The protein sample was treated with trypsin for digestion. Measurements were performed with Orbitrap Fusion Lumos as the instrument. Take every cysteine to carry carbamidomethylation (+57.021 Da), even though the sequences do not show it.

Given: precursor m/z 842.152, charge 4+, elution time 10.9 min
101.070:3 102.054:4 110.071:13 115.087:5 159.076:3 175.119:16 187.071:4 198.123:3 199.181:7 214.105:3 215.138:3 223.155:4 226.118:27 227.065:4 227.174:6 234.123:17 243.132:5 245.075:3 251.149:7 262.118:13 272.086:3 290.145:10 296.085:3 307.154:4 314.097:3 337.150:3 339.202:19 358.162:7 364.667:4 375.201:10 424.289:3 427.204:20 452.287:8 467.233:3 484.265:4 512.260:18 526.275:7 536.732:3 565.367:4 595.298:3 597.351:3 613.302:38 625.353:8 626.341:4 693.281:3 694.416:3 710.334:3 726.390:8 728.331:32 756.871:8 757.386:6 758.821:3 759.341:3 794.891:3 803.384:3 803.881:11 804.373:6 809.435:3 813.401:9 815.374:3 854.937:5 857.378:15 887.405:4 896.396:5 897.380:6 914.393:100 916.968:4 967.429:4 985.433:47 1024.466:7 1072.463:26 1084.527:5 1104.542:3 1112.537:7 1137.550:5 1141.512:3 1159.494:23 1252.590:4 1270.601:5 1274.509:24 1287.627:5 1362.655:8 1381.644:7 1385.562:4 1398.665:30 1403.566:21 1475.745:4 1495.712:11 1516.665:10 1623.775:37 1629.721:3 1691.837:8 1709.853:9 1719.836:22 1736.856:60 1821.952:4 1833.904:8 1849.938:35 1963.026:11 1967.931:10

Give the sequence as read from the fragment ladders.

Since the precursor at m/z 842.152 has charge 4+, its neutral mass is 3364.579 Da.

Series: y; read from: C-terminus; start: water plus a proton (19.018):
y1 175.119: +156.101 = R
y2 290.145: +115.026 = D
y3 427.204: +137.059 = H
y4 526.275: +99.071 = V
y5 613.302: +87.027 = S
y6 728.331: +115.029 = D
y7 857.378: +129.047 = E
y8 914.393: +57.015 = G
y9 985.433: +71.040 = A
y10 1072.463: +87.030 = S
y11 1159.494: +87.031 = S
y12 1274.509: +115.015 = D
y13 1403.566: +129.057 = E
y14 1516.665: +113.099 = L/I
y(n) 1967.931: +451.266 = unidentified residues
Step from the final y ion to the whole peptide (MH+): 1397.66 = unidentified residues

Take a proton (1.007) as the start and read the b series from the N-terminus:
b2 262.118: +261.111 = a gap, perhaps F + N
b3 375.201: +113.083 = L/I
b4 512.260: +137.059 = H
b5 625.353: +113.093 = L/I
b6 726.390: +101.037 = T
b(n) 1084.527: +358.137 = unidentified residues
b(n) 1270.601: +186.074 = a gap, perhaps W, or A + D, or E + G
b(n) 1398.665: +128.064 = Q
b(n) 1495.712: +97.047 = P
b(n) 1623.775: +128.063 = Q
b(n) 1736.856: +113.081 = L/I
b(n) 1849.938: +113.082 = L/I
b(n) 1963.026: +113.088 = L/I

The steps fix (261.111 Da)LHLT(358.137 Da)(186.074 Da)QPQLLLEDSSAGEDSVHDR, where a mass stands for residues that they leave open. L is written for L/I.

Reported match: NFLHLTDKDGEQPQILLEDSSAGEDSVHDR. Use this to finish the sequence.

NF weighs 261.111, for the gap of 261.111.
DKD weighs 358.149, for the gap of 358.137.
GE weighs 186.064, for the gap of 186.074.
Its calculated mass is 3364.581 Da, and the precursor gives 3364.579.

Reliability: 0.99
Fragment assignments:
101.070  Imm-Q
102.054  Imm-E
110.071  Imm-H
159.076  internal SA
175.119  y1
187.071  internal GE
198.123  internal QP-CO
199.181  internal IL-CO
214.105  y3(2+)
215.138  internal LT
223.155  internal LH-CO
226.118  internal QP
227.065  internal ED-H2O
227.174  internal IL
234.123  a2
243.132  internal LE
245.075  internal ED
251.149  internal LH
262.118  b2
290.145  y2
307.154  y5(2+)
339.202  internal PQI
358.162  y10(3+)
364.667  y6(2+)
375.201  b3
427.204  y3
452.287  internal PQIL
484.265  a4
512.260  b4
526.275  y4
536.732  y10(2+)
565.367  internal PQILL
595.298  y5-H2O
597.351  a5
613.302  y5
625.353  b5
693.281  y13-H2O(2+)
694.416  internal PQILLE
726.390  b6
728.331  y6
758.821  y14(2+)
803.384  b14-H2O(2+)
803.881  b14-NH3(2+)
815.374  y15(2+)
857.378  y7
896.396  y8-H2O
897.380  y8-NH3
914.393  y8
916.968  b16-NH3(2+)
967.429  y9-H2O
985.433  y9
1072.463  y10
1084.527  b9
1141.512  y21(2+)
1159.494  y11
1252.590  b11-H2O
1270.601  b11
1274.509  y12
1381.644  b12-NH3
1385.562  y13-H2O
1398.665  b12
1403.566  y13
1495.712  b13
1516.665  y14
1623.775  b14
1629.721  y15
1719.836  b15-NH3
1736.856  b15
1821.952  a16
1849.938  b16
1963.026  b17
1967.931  y18